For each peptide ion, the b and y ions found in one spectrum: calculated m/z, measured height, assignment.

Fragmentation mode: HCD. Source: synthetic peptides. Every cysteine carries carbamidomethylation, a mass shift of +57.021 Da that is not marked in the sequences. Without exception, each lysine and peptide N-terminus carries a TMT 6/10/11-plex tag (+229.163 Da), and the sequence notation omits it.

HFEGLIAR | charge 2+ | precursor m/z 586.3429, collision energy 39
moz: 175.119 relInt: 999 assignment: y1
moz: 246.156 relInt: 130 assignment: y2
moz: 350.684 relInt: 500 assignment: b4(2+)
moz: 359.240 relInt: 70 assignment: y3
moz: 367.229 relInt: 649 assignment: b1
moz: 407.226 relInt: 150 assignment: b5(2+)
moz: 463.768 relInt: 30 assignment: b6(2+)
moz: 472.324 relInt: 30 assignment: y4
moz: 514.298 relInt: 200 assignment: b2
moz: 529.346 relInt: 589 assignment: y5
moz: 643.340 relInt: 260 assignment: b3
moz: 658.388 relInt: 200 assignment: y6
moz: 700.362 relInt: 609 assignment: b4
moz: 805.457 relInt: 659 assignment: y7
moz: 813.446 relInt: 689 assignment: b5
moz: 926.530 relInt: 220 assignment: b6

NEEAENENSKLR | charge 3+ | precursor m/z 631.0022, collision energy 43
moz: 175.119 relInt: 968 assignment: y1
moz: 288.203 relInt: 92 assignment: y2
moz: 344.213 relInt: 384 assignment: b1
moz: 366.750 relInt: 154 assignment: y4(2+)
moz: 423.772 relInt: 246 assignment: y5(2+)
moz: 473.256 relInt: 507 assignment: b2
moz: 488.293 relInt: 61 assignment: y6(2+)
moz: 545.314 relInt: 338 assignment: y7(2+)
moz: 602.298 relInt: 860 assignment: b3
moz: 609.836 relInt: 77 assignment: y8(2+)
moz: 645.354 relInt: 215 assignment: y9(2+)
moz: 645.461 relInt: 31 assignment: y3
moz: 673.335 relInt: 553 assignment: b4
moz: 709.875 relInt: 92 assignment: y10(2+)
moz: 732.493 relInt: 77 assignment: y4
moz: 774.397 relInt: 200 assignment: y11(2+)
moz: 802.402 relInt: 999 assignment: b10(2+)
moz: 846.536 relInt: 108 assignment: y5
moz: 858.944 relInt: 261 assignment: b11(2+)
moz: 916.421 relInt: 184 assignment: b6
moz: 975.578 relInt: 46 assignment: y6
moz: 1045.464 relInt: 77 assignment: b7
moz: 1218.664 relInt: 61 assignment: y8
moz: 1246.538 relInt: 46 assignment: b9
moz: 1289.701 relInt: 46 assignment: y9

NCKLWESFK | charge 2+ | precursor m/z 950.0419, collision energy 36
moz: 344.213 relInt: 300 assignment: b1
moz: 376.276 relInt: 799 assignment: y1
moz: 504.244 relInt: 170 assignment: b2
moz: 523.344 relInt: 330 assignment: y2
moz: 580.836 relInt: 120 assignment: b5(2+)
moz: 610.376 relInt: 999 assignment: y3
moz: 645.357 relInt: 230 assignment: b6(2+)
moz: 688.873 relInt: 180 assignment: b7(2+)
moz: 698.424 relInt: 100 assignment: y7(2+)
moz: 739.419 relInt: 490 assignment: y4
moz: 778.439 relInt: 260 assignment: y8(2+)
moz: 861.502 relInt: 749 assignment: b3
moz: 925.498 relInt: 629 assignment: y5
moz: 974.586 relInt: 669 assignment: b4
moz: 1038.582 relInt: 370 assignment: y6
moz: 1160.665 relInt: 430 assignment: b5
moz: 1289.708 relInt: 699 assignment: b6
moz: 1376.740 relInt: 280 assignment: b7
moz: 1395.840 relInt: 150 assignment: y7
moz: 1523.808 relInt: 150 assignment: b8
moz: 1555.871 relInt: 150 assignment: y8

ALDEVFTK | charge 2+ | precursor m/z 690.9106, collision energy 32
moz: 301.207 relInt: 579 assignment: b1
moz: 376.276 relInt: 559 assignment: y1
moz: 414.291 relInt: 290 assignment: b2
moz: 477.323 relInt: 330 assignment: y2
moz: 529.318 relInt: 999 assignment: b3
moz: 624.392 relInt: 589 assignment: y3
moz: 723.460 relInt: 370 assignment: y4
moz: 757.429 relInt: 450 assignment: b5
moz: 852.503 relInt: 709 assignment: y5
moz: 904.498 relInt: 220 assignment: b6
moz: 967.530 relInt: 360 assignment: y6
moz: 1080.614 relInt: 280 assignment: y7

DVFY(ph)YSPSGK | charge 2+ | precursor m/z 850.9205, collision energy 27
moz: 345.197 relInt: 999 assignment: b1
moz: 376.276 relInt: 330 assignment: y1
moz: 433.297 relInt: 290 assignment: y2
moz: 444.266 relInt: 879 assignment: b2
moz: 520.329 relInt: 100 assignment: y3
moz: 591.334 relInt: 410 assignment: b3
moz: 617.382 relInt: 929 assignment: y4
moz: 704.414 relInt: 579 assignment: y5
moz: 834.364 relInt: 460 assignment: b4
moz: 867.477 relInt: 500 assignment: y6
moz: 997.427 relInt: 280 assignment: b5
moz: 1084.459 relInt: 350 assignment: b6
moz: 1110.507 relInt: 240 assignment: y7
moz: 1257.575 relInt: 470 assignment: y8
moz: 1268.544 relInt: 80 assignment: b8
moz: 1325.565 relInt: 60 assignment: b9
moz: 1356.644 relInt: 310 assignment: y9

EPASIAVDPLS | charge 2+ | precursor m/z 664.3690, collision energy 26
moz: 219.134 relInt: 20 assignment: y2
moz: 316.187 relInt: 360 assignment: y3
moz: 359.213 relInt: 50 assignment: b1
moz: 431.214 relInt: 110 assignment: y4
moz: 527.303 relInt: 20 assignment: b3
moz: 614.335 relInt: 80 assignment: b4
moz: 727.419 relInt: 170 assignment: b5
moz: 798.456 relInt: 260 assignment: b6
moz: 897.524 relInt: 340 assignment: b7
moz: 1012.551 relInt: 999 assignment: b8

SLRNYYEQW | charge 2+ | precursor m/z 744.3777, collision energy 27
moz: 205.097 relInt: 110 assignment: y1
moz: 317.202 relInt: 30 assignment: b1
moz: 333.156 relInt: 80 assignment: y2
moz: 350.719 relInt: 40 assignment: b4(2+)
moz: 430.286 relInt: 20 assignment: b2
moz: 432.250 relInt: 30 assignment: b5(2+)
moz: 513.782 relInt: 60 assignment: b6(2+)
moz: 578.303 relInt: 539 assignment: b7(2+)
moz: 586.387 relInt: 40 assignment: b3
moz: 642.333 relInt: 999 assignment: b8(2+)
moz: 700.430 relInt: 30 assignment: b4
moz: 863.494 relInt: 50 assignment: b5
moz: 1026.557 relInt: 110 assignment: b6
moz: 1058.469 relInt: 30 assignment: y7
moz: 1155.600 relInt: 300 assignment: b7
moz: 1171.553 relInt: 50 assignment: y8
moz: 1283.658 relInt: 140 assignment: b8

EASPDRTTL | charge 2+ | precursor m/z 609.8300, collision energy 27
moz: 233.150 relInt: 140 assignment: y2
moz: 359.213 relInt: 380 assignment: b1
moz: 430.250 relInt: 120 assignment: b2
moz: 443.235 relInt: 519 assignment: b6(2+)
moz: 490.298 relInt: 999 assignment: y4
moz: 493.759 relInt: 230 assignment: b7(2+)
moz: 517.282 relInt: 250 assignment: b3
moz: 544.283 relInt: 380 assignment: b8(2+)
moz: 702.378 relInt: 120 assignment: y6
moz: 729.362 relInt: 789 assignment: b5
moz: 789.410 relInt: 130 assignment: y7
moz: 860.447 relInt: 230 assignment: y8

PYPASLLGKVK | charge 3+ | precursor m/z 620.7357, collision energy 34
moz: 327.223 relInt: 20 assignment: b1
moz: 376.276 relInt: 330 assignment: y1
moz: 416.805 relInt: 50 assignment: y3(2+)
moz: 445.315 relInt: 210 assignment: y4(2+)
moz: 475.344 relInt: 130 assignment: y2
moz: 490.286 relInt: 380 assignment: b2
moz: 501.857 relInt: 170 assignment: y5(2+)
moz: 558.399 relInt: 70 assignment: y6(2+)
moz: 601.915 relInt: 100 assignment: y7(2+)
moz: 637.434 relInt: 40 assignment: y8(2+)
moz: 658.376 relInt: 50 assignment: b4
moz: 685.960 relInt: 999 assignment: y9(2+)
moz: 693.431 relInt: 160 assignment: b9(2+)
moz: 742.966 relInt: 110 assignment: b10(2+)
moz: 745.408 relInt: 70 assignment: b5
moz: 767.492 relInt: 110 assignment: y10(2+)
moz: 858.492 relInt: 70 assignment: b6
moz: 889.624 relInt: 90 assignment: y4
moz: 971.576 relInt: 30 assignment: b7
moz: 1002.708 relInt: 60 assignment: y5
moz: 1370.914 relInt: 10 assignment: y9

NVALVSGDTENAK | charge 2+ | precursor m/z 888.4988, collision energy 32
moz: 344.213 relInt: 589 assignment: b1
moz: 376.276 relInt: 529 assignment: y1
moz: 443.282 relInt: 709 assignment: b2
moz: 447.313 relInt: 250 assignment: y2
moz: 514.319 relInt: 939 assignment: b3
moz: 561.356 relInt: 310 assignment: y3
moz: 627.403 relInt: 999 assignment: b4
moz: 690.398 relInt: 130 assignment: y4
moz: 726.471 relInt: 689 assignment: b5
moz: 791.446 relInt: 559 assignment: y5
moz: 813.503 relInt: 220 assignment: b6
moz: 870.525 relInt: 40 assignment: b7
moz: 906.473 relInt: 90 assignment: y6
moz: 963.494 relInt: 320 assignment: y7
moz: 985.552 relInt: 340 assignment: b8
moz: 1050.526 relInt: 829 assignment: y8
moz: 1086.599 relInt: 50 assignment: b9
moz: 1149.595 relInt: 450 assignment: y9
moz: 1215.642 relInt: 100 assignment: b10
moz: 1262.679 relInt: 280 assignment: y10
moz: 1329.685 relInt: 70 assignment: b11
moz: 1333.716 relInt: 380 assignment: y11
moz: 1400.722 relInt: 100 assignment: b12
moz: 1432.785 relInt: 120 assignment: y12

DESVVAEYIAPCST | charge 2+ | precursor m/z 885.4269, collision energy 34
moz: 120.066 relInt: 20 assignment: y1
moz: 207.098 relInt: 20 assignment: y2
moz: 345.197 relInt: 290 assignment: b1
moz: 367.128 relInt: 200 assignment: y3
moz: 464.181 relInt: 819 assignment: y4
moz: 474.240 relInt: 100 assignment: b2
moz: 535.218 relInt: 170 assignment: y5
moz: 561.272 relInt: 170 assignment: b3
moz: 660.340 relInt: 529 assignment: b4
moz: 759.409 relInt: 599 assignment: b5
moz: 830.446 relInt: 390 assignment: b6
moz: 959.488 relInt: 999 assignment: b7
moz: 1122.552 relInt: 599 assignment: b8
moz: 1235.636 relInt: 290 assignment: b9
moz: 1306.673 relInt: 240 assignment: b10

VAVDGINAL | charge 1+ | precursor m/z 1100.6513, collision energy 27
moz: 317.182 relInt: 20 assignment: y3
moz: 329.239 relInt: 230 assignment: b1
moz: 400.276 relInt: 220 assignment: b2
moz: 499.344 relInt: 340 assignment: b3
moz: 602.314 relInt: 10 assignment: y6
moz: 614.371 relInt: 999 assignment: b4
moz: 671.393 relInt: 230 assignment: b5
moz: 701.383 relInt: 10 assignment: y7
moz: 772.420 relInt: 40 assignment: y8
moz: 784.477 relInt: 559 assignment: b6
moz: 898.520 relInt: 350 assignment: b7
moz: 969.557 relInt: 440 assignment: b8